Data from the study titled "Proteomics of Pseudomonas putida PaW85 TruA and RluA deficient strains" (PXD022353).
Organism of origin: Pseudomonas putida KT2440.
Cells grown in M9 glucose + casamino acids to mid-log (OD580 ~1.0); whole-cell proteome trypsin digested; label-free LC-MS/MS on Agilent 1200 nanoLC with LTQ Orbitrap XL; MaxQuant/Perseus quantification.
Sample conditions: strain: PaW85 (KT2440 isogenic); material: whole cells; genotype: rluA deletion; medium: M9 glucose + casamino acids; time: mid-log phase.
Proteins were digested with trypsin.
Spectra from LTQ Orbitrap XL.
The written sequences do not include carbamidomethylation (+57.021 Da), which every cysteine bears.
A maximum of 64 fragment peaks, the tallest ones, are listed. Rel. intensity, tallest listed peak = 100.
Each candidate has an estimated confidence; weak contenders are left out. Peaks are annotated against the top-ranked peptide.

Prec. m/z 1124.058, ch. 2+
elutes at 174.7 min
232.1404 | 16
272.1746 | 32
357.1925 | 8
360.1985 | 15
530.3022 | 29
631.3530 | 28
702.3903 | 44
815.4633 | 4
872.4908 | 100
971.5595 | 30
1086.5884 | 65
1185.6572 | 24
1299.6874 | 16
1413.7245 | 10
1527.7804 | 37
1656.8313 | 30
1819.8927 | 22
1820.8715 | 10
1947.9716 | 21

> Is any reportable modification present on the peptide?
Nope.

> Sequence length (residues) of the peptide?
Peptide length = 21 residues.

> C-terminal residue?
Arginine, i.e. R.

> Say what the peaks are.
872.4908 (y9); 1086.5884 (y11); 702.3903 (y7); 1527.7804 (y15); 272.1746 (a2); 971.5595 (y10); 1656.8313 (y16); 530.3022 (y5); 631.3530 (y6); 1185.6572 (y12); 1819.8927 (y17); 1947.9716 (y19); 232.1404 (y2); 1299.6874 (y13); 360.1985 (y3); 1413.7245 (y14); 357.1925 (b3); 815.4633 (y8)

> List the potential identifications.
WIGAYENNNVDVGLATGLQGR
Confidence: very strong

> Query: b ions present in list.
b3.

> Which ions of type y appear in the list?
y2, y3, y5, y6, y7, y8, y9, y10, y11, y12, y13, y14, y15, y16, y17 and y19.

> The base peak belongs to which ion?
m/z 872.4908 = y9; the last 9 residues (GLATGLQGR), charge 1+.

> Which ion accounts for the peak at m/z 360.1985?
m/z 360.1985 = y3; the last 3 residues (QGR), charge 1+.